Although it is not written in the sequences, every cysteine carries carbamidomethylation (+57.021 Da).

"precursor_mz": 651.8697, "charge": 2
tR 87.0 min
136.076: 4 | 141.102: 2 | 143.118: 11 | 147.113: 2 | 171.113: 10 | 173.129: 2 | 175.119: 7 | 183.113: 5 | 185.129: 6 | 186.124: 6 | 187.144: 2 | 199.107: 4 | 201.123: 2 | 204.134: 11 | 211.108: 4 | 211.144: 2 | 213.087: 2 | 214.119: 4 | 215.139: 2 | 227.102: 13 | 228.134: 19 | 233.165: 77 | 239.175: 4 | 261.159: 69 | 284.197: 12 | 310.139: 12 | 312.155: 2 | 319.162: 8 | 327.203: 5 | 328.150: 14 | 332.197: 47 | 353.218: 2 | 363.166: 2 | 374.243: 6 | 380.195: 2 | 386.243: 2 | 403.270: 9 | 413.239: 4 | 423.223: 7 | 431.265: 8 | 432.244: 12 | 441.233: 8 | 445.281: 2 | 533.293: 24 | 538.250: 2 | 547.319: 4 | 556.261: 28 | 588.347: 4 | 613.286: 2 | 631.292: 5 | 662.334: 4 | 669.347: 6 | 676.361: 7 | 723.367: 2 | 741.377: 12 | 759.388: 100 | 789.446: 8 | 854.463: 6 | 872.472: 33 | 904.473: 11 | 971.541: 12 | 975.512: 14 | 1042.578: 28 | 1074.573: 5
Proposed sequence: FLAVLPETLDGK [almost certain]
Elemental formula: C61H99N13O18 | Cleavages seen: 10 of 11 | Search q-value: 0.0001 | Species: Cajanus cajan | Residues whose order the peaks leave open: F1-L2
Fragment ions: 143.12 internal-AV-CO; 147.11 y1; 171.11 internal-AV; 185.13 internal-LA; 186.12 y2-H2O; 187.14 internal-TL-CO; 199.11 internal-PE-CO; 204.13 y2; 211.14 internal-LP; 215.14 internal-TL; 227.10 internal-PE; 233.17 a2; 261.16 b2; 284.20 internal-LAV; 310.14 internal-PET-H2O; 319.16 y3; 328.15 internal-PET; 332.20 b3; 380.20 y7^2; 403.27 a4; 431.27 b4; 432.24 y4; 441.23 internal-LPET; 533.29 y5; 556.26 internal-PETLD; 613.29 internal-PETLDG; 662.33 y6; 741.38 y7-H2O; 759.39 y7; 854.46 y8-H2O; 872.47 y8; 971.54 y9; 1042.58 y10

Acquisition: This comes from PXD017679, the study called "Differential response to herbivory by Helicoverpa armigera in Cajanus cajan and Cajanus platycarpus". The sample was sourced from Cajanus cajan. The sample: material: leaf. The digest was prepared with trypsin. Recorded on Q Exactive HF.